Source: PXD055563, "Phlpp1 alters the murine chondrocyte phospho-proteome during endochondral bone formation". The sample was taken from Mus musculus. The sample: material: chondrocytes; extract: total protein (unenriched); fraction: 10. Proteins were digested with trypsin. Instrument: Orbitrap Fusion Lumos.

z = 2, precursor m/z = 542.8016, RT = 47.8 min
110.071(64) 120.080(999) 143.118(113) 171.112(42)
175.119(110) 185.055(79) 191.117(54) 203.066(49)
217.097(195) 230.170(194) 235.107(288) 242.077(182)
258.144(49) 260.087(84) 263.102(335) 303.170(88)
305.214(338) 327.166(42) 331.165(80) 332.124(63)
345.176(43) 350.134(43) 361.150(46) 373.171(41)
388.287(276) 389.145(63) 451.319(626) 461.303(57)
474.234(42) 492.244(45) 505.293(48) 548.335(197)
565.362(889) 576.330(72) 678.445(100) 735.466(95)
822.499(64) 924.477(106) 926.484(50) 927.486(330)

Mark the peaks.
- y1, 451.319
- y2, 565.362
- y3, 678.445
- y4, 735.466
- y5, 822.499
- b2, 263.102
- b3, 350.134
- y2-NH3, 548.335
- b3-H2O, 332.124
- b4-H2O, 389.145
- a2, 235.107
- GL-CO internal, 143.118
- GL internal, 171.112
- DS-H2O internal, 185.055
- DS internal, 203.066
- DSG-H2O internal, 242.077
- SGL internal, 258.144
- DSG internal, 260.087
- DSGL internal, 373.171
- F immonium, 120.080
- cleaved tag, 305.214

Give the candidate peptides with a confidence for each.
FDSGLNK[+304.2071]
Confidence in the match: secure
Lower-ranked matches: none found

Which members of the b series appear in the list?
b2 and b3.

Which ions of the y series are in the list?
y1, y2, y3, y4 and y5.

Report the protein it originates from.
Sodium/potassium-transporting ATPase subunit beta-3 (Atp1b3, P97370), residues 236 to 242.